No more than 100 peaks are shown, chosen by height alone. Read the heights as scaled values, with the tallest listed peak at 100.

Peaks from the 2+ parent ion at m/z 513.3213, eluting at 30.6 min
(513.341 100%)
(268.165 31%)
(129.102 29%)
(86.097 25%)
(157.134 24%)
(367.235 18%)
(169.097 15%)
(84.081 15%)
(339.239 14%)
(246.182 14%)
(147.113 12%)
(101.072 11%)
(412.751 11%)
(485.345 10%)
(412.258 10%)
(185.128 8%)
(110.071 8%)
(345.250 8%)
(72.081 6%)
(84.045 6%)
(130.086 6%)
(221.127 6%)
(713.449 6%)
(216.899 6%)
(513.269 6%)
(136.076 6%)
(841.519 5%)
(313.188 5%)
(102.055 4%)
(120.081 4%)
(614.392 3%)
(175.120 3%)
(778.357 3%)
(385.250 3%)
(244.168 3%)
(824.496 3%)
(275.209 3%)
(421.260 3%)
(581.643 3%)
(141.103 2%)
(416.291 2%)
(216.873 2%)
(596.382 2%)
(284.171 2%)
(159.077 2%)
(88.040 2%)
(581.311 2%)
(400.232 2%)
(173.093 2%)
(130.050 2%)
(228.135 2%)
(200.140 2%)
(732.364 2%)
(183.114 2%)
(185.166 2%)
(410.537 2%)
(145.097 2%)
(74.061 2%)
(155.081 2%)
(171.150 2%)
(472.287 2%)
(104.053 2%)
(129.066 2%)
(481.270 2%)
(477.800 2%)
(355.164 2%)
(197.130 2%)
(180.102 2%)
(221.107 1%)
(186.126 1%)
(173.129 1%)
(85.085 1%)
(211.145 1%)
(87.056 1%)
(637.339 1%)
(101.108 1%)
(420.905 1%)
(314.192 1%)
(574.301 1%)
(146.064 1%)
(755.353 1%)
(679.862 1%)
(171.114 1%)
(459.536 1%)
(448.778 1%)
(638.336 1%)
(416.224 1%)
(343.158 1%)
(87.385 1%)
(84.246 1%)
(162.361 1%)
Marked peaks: y1 at 147.113, y2 at 275.209, y4 at 485.345, y5 at 614.392, y6 at 713.449, y7 at 841.519, y7²⁺ at 421.260, y8²⁺ at 477.800, b2 at 185.128, b3 at 313.188, b4 at 412.258, y1-H2O at 129.102, y1-NH3 at 130.086, y5-H2O at 596.382, y7-NH3 at 824.496, y7-NH3²⁺ at 412.751, a2 at 157.134, int(PLK) at 339.239, imm(V) at 72.081, imm(E-H2O) at 84.045, imm(K-NH3) at 84.081, imm(L/I) at 86.097, imm(Q) at 101.072, imm(K) at 101.108, imm(E) at 102.055, imm(K-NH3)+i at 85.085, b3+i at 314.192
First choice: ALQVEPLKK
Match probability: 99%
Modified residues: none
Elemental formula: C47H84N12O13
Monoisotopic mass: 1024.6281 Da
Precursor error: -0.0 ppm
Share of listed intensity explained: 42%
Bond coverage: 7 of 8
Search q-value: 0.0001
Protein: Proline-rich protein 11 (Prr11, Q8BHE0)
Species: Mus musculus
Neutral mass: 1024.628 Da
Stretches of unproven order: P6-L7

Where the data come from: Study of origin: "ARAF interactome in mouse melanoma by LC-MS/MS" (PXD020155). The biological material was derived from Mus musculus. Protease for the digest: trypsin. Measured on Q Exactive HF-X (HCD).